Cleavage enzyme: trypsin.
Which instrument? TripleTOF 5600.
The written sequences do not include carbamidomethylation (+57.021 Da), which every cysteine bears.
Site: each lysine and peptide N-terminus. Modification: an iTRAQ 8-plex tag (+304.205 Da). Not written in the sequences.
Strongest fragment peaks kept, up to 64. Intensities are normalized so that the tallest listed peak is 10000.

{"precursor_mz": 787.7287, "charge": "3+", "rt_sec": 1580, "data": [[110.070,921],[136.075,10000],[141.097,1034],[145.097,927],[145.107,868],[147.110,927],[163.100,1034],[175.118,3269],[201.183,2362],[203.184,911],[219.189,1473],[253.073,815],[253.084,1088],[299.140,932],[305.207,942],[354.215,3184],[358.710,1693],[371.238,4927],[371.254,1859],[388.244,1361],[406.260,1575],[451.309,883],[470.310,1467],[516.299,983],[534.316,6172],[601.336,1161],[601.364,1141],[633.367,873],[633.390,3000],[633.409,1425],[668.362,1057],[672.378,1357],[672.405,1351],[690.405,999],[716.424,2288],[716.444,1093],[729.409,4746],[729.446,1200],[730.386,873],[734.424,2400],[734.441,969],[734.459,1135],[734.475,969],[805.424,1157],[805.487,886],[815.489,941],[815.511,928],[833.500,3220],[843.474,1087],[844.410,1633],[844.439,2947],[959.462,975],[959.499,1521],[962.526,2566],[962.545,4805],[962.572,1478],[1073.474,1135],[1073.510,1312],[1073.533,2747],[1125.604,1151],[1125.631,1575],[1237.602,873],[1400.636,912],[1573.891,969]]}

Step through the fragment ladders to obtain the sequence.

With a charge of 3+, the precursor at m/z 787.7287 amounts to 2360.164 Da as a neutral molecule.

The y ions, taken from the C-terminus, build up from water plus a proton (19.018):
y1 175.118: +156.100 = R
y3 371.238: +196.120 = a gap consistent with P + V
y4 470.310: +99.072 = V
y6 672.378: +202.068 = a gap consistent with A + M, or D + S
y7 729.409: +57.031 = G
y8 844.439: +115.030 = tentatively D
y9 959.462: +115.023 = D
y10 1073.510: +114.048 = N
Whole peptide (MH+) minus the last y ion: 1287.66 = an unread stretch

b series, read from the N-terminus, starting from a proton (1.007):
b1 406.260: +405.253 = T with the terminal +304.21
b2 534.316: +128.056 = Q
b3 633.390: +99.074 = V
b4 734.441: +101.051 = T
b5 833.500: +99.059 = V
b6 962.545: +129.045 = E
b7 1125.604: +163.059 = Y

Given the precursor mass, the b ion at 1125.604 and the y ion at 1073.510 break bonds that are 163.06 apart: Y

Sequence with mass gaps: TQVTVEYYND[gap 115.030]G[gap 202.068]V[gap 196.120]R.

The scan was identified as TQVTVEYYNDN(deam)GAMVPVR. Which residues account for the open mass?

The gap of 115.030 is N(deam), calculated 115.027.
The gap of 202.068 is AM, calculated 202.078.
The gap of 196.120 is PV, calculated 196.121.
The peptide's calculated mass is 2360.163 Da.

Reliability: 0.99
What each peak is: 175.118 = y(1)+, 371.238 = y(3)+, 470.310 = y(4)+, 672.378 = y(6)+, 729.409 = y(7)+, 844.439 = y(8)+, 959.462 = y(9)+, 1073.510 = y(10)+, 406.260 = b(1)+, 534.316 = b(2)+, 633.390 = b(3)+, 734.441 = b(4)+, 833.500 = b(5)+, 962.545 = b(6)+, 1125.604 = b(7)+, 354.215 = y(3)-NH3+, 516.299 = b(2)-H2O+, 716.424 = b(4)-H2O+, 815.489 = b(5)-H2O+, 136.075 = imm. Y